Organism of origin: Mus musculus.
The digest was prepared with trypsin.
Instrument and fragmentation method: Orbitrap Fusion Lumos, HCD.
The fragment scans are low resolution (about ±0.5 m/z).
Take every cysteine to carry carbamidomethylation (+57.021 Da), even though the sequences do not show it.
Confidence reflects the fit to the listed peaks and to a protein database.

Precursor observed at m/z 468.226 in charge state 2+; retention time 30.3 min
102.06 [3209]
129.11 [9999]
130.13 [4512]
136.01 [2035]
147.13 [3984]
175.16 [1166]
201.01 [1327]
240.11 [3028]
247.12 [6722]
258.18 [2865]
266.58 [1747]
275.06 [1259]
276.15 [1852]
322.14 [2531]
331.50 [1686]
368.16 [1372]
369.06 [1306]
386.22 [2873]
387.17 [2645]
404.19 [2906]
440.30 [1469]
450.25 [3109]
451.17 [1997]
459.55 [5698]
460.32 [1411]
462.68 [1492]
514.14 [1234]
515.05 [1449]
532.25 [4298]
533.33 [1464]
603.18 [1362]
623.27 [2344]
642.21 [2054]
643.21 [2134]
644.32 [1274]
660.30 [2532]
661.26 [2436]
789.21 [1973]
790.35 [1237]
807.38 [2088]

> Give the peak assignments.
y1-H2O at 129.11 | imm(Y) at 136.01 | y1 at 147.13 | a2 at 247.12 | y4^2 or b4^2 at 266.58 | b2 at 275.06 | y2 at 276.15 | y3-H2O or b3-H2O at 386.22 | y3 or b3 at 404.19 | p-H2O^2 at 459.55 | b4-H2O at 514.14 | y4 or b4 at 532.25 | b5-H2O at 642.21 | b5 at 660.30 | b6 at 789.21 | b6 13C at 790.35 | y6-NH3 at 807.38

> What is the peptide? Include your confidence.
[Gln->pyro-Glu]-QYEKQEK [secure, 99%]

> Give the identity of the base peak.
Assignment for m/z 129.11: y1-H2O, i.e. the last residue (K), charge 1+ after loss of water.

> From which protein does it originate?
ATP-binding cassette sub-family F member 1 (Abcf1, Q6P542), residues 542 to 548.

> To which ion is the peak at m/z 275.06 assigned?
The identity of the m/z 275.06 peak is b2: the first 2 residues (QY), charge 1+.

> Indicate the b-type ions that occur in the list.
b2, b5 and b6.